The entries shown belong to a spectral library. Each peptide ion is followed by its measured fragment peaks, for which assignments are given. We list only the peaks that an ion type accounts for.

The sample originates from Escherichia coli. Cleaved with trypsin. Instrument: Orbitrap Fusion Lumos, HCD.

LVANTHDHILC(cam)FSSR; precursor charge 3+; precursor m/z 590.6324
185.165 -> 29.5 <a2>
213.161 -> 16.3 <b2>
444.722 -> 4.0 <b8(2+)>
496.254 -> 3.7 <y4>
501.264 -> 4.1 <b9(2+)>
519.914 -> 11.6 <y13(3+)>
552.937 -> 7.3 <y14(3+)>
557.806 -> 3.7 <b10(2+)>
584.628 -> 4.6 <precursor-18(3+)>
584.960 -> 6.5 <precursor-17(3+)>
636.303 -> 5.7 <y10(2+)>
656.284 -> 11.5 <y5>
686.827 -> 7.8 <y11(2+)>
743.849 -> 11.5 <y12(2+)>
769.369 -> 12.3 <y6>
770.857 -> 8.4 <y13-17(2+)>
779.368 -> 100.0 <y13(2+)>
828.901 -> 17.0 <y14(2+)>
882.453 -> 3.9 <y7>
888.435 -> 3.6 <b8>
1019.511 -> 4.5 <y8>
1134.538 -> 4.7 <y9>
Confidence in the match: near certain

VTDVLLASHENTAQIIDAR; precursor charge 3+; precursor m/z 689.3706
173.129 -> 23.4 <a2>
185.166 -> 25.3 <VL-28 internal>
201.124 -> 32.7 <b2>
213.161 -> 32.7 <VL internal>
246.157 -> 38.3 <y2>
316.152 -> 40.0 <b3>
361.185 -> 14.9 <y3>
387.226 -> 18.7 <a4>
415.220 -> 20.8 <b4>
474.270 -> 37.8 <y4>
528.305 -> 15.6 <b5>
587.354 -> 42.3 <y5>
631.825 -> 15.1 <b12-18(2+)>
634.326 -> 18.8 <y11(2+)>
640.830 -> 20.7 <b12(2+)>
677.842 -> 26.1 <y12(2+)>
683.367 -> 26.0 <precursor-18(3+)>
683.700 -> 53.9 <precursor-17(3+)>
713.361 -> 44.3 <y13(2+)>
715.413 -> 51.9 <y6>
740.381 -> 22.0 <b14(2+)>
769.903 -> 57.4 <y14(2+)>
770.404 -> 60.4 <y14(2+) iso1>
786.450 -> 16.9 <y7>
826.445 -> 60.0 <y15(2+)>
826.947 -> 74.3 <y15(2+) iso1>
875.979 -> 18.5 <y16(2+)>
933.493 -> 80.1 <y17(2+)>
933.994 -> 100.0 <y17(2+) iso1>
984.017 -> 27.8 <y18(2+)>
984.518 -> 39.2 <y9-17>
Confidence in the match: near certain